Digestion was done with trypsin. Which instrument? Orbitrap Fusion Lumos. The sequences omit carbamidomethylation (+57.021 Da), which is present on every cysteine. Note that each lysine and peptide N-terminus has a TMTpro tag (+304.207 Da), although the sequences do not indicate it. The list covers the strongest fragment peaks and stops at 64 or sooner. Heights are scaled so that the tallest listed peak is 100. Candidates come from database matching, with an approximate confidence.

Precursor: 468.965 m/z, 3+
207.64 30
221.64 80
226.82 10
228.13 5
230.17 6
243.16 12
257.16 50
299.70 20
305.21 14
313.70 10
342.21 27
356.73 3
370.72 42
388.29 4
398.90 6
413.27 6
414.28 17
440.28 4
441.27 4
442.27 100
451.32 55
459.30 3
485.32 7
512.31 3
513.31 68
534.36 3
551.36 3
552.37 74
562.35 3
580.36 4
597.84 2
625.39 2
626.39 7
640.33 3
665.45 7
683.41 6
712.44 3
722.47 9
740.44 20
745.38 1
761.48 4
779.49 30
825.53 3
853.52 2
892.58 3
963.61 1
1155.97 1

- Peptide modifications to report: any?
  The answer is no.

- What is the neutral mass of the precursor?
  Applying (m/z − 1.00728) × 3 yields 1403.873 Da.

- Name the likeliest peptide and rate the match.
  HALGGLTK
Match probability: 99%

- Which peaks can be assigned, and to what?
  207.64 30 n/a
221.64 80 b1++
226.82 10 n/a
228.13 5 int(LGG)
230.17 6 n/a
243.16 12 n/a
257.16 50 b2++
299.70 20 n/a
305.21 14 intact tag
313.70 10 b3++
342.21 27 b4++
356.73 3 n/a
370.72 42 b5++
388.29 4 n/a
398.90 6 n/a
413.27 6 n/a
414.28 17 a1
440.28 4 n/a
441.27 4 n/a
442.27 100 b1
451.32 55 y1
459.30 3 n/a
485.32 7 a2
512.31 3 n/a
513.31 68 b2
534.36 3 y2-H2O
551.36 3 n/a
552.37 74 y2
562.35 3 n/a
580.36 4 n/a
597.84 2 n/a
625.39 2 n/a
626.39 7 b3
640.33 3 n/a
665.45 7 y3
683.41 6 b4
712.44 3 a5
722.47 9 y4
740.44 20 b5
745.38 1 n/a
761.48 4 y5-H2O
779.49 30 y5
825.53 3 a6
853.52 2 b6
892.58 3 y6
963.61 1 n/a
1155.97 1 n/a